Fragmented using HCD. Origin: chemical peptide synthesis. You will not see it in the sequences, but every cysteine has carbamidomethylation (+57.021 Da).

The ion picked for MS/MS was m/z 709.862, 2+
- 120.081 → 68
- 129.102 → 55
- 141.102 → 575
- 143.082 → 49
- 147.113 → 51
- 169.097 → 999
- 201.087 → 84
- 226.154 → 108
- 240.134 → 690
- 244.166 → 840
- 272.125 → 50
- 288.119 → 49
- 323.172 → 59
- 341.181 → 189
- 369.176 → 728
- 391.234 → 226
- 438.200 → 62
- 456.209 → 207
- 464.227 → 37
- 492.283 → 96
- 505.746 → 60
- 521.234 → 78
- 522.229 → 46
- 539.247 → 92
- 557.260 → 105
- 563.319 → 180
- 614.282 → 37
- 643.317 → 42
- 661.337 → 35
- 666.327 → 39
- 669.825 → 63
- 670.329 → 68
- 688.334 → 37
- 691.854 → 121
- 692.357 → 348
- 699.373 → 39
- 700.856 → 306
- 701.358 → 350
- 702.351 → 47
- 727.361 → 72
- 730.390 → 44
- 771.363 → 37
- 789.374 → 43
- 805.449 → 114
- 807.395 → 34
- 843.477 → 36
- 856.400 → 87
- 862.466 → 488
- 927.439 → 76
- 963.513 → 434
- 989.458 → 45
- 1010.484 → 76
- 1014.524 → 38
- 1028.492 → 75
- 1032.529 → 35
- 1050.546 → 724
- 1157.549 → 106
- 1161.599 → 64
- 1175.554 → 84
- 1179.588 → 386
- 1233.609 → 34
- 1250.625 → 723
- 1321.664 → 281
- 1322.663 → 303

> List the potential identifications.
PAAESTGLEATFPK
Reliability: secure

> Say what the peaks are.
- y(1), 147.113
- y(2), 244.166
- y(3), 391.234
- y(4), 492.283
- y(5), 563.319
- y(6), 692.357
- y(7), 805.449
- y(8), 862.466
- y(9), 963.513
- y(10), 1050.546
- y(11), 1179.588
- y(12), 1250.625
- y(13), 1321.664
- y(13)++, 661.337
- b(2), 169.097
- b(3), 240.134
- b(4), 369.176
- b(5), 456.209
- b(6), 557.260
- b(7), 614.282
- b(8), 727.361
- b(9), 856.400
- b(10), 927.439
- b(11), 1028.492
- b(12), 1175.554
- y(1)-H2O, 129.102
- y(2)-H2O, 226.154
- y(10)-H2O, 1032.529
- y(12)-NH3, 1233.609
- b(5)-H2O, 438.200
- b(6)-H2O, 539.247
- b(11)-H2O, 1010.484
- b(12)-H2O, 1157.549
- a(2), 141.102
- a(4), 341.181
- p-H2O++, 700.856
- int. AA, 143.082
- int. AE, 201.087
- int. AAE, 272.125
- int. AES, 288.119
- immonium F, 120.081
- p-H2O++ iso1, 701.358
- y(13) iso1, 1322.663

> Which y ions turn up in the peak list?
y1, y2, y3, y4, y5, y6, y7, y8, y9, y10, y11, y12 and y13.

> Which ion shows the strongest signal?
m/z: 169.097 | Ion: b(2) | Description: the first 2 residues (PA), charge 1+

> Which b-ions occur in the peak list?
b2, b3, b4, b5, b6, b7, b8, b9, b10, b11 and b12.

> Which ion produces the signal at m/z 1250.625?
m/z 1250.625, ion y(12), the last 12 residues (AESTGLEATFPK), charge 1+.